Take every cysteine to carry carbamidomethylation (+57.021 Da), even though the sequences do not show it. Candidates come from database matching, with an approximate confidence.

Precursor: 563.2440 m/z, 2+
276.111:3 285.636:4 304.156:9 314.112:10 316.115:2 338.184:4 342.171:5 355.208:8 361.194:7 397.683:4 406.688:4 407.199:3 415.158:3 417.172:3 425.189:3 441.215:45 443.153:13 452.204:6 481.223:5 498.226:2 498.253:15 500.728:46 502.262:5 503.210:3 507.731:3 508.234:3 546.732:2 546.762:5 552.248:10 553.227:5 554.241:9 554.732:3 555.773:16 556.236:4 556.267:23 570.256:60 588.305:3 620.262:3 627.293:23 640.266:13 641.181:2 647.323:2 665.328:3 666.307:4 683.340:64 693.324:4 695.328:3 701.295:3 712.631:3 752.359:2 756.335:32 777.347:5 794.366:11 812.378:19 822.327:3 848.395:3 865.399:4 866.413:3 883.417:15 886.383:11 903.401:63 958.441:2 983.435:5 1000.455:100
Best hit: (pyro)-EMAELEHER (confidence 90%)
Elemental formula: C46H72N14O17S
Share of listed intensity explained: 40%
Fragment annotation: 683.340 y5 | 570.256 y4 | 441.215 y3 | 812.378 y6 | 883.417 y7 | 443.153 b4 | 794.366 y6-H2O | 552.248 y4-H2O | 314.112 b3 | 304.156 y2 | 554.241 precursor-H2O++ | 342.171 y5++ | 553.227 y4-NH3 | 666.307 y5-NH3 | 556.236 b5 | 865.399 y7-H2O | 406.688 y6++ | 554.732 precursor-NH3++ | 508.234 y8++ M+1 | 822.327 b7 | 507.731 y8++ | 665.328 y5-H2O | 415.158 a4

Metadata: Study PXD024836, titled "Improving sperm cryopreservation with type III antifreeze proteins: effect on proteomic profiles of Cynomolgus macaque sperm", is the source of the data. Sample details: organism: Macaca fascicularis; material: sperm. The protease used was trypsin. Source instrument: timsTOF Pro.